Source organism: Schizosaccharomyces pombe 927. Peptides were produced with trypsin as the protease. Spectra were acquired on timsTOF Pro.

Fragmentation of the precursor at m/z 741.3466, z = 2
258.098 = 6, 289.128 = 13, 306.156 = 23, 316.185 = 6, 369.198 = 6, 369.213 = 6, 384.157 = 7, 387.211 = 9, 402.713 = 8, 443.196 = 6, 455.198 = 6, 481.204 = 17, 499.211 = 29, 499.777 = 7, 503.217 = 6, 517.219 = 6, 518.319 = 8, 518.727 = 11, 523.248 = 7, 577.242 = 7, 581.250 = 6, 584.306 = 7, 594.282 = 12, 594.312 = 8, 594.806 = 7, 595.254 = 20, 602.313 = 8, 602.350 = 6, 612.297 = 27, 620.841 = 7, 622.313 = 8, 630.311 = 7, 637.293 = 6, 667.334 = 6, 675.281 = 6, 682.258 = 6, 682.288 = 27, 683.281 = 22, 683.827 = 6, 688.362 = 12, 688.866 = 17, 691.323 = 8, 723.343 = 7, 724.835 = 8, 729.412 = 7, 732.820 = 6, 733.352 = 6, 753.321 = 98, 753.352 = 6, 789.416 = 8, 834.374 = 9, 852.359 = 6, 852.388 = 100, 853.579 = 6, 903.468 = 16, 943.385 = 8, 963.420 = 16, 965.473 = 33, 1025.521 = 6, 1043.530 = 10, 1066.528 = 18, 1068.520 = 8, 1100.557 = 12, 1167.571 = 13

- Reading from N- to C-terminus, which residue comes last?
  Arginine, R.

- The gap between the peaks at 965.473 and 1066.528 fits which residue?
  A gap of 101.055 fits threonine (T), residue mass 101.048.

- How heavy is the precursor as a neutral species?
  1480.679 Da; that is (m/z − 1.00728) times 2.

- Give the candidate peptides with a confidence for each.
  DAQTTLVASSSDMR (near certain)

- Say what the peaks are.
  y2 +MR (306.156), y5 +SSD (595.254), y6 +S (682.288), y7 +A (753.321), y8 +V (852.388), y9 +L (965.473), y10 +T (1066.528), y11 +T (1167.571), y13++ +AQ (683.827), b5 (517.219), b6 +L (630.311), y2-NH3 (289.128), y5-H2O (577.242), y8-H2O (834.374), b5-H2O (499.211), b6-H2O (612.297), a6 (602.313), internal-TTL (316.185)

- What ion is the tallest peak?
  For m/z 852.388, the assignment is y8: the last 8 residues (VASSSDMR), charge 1+.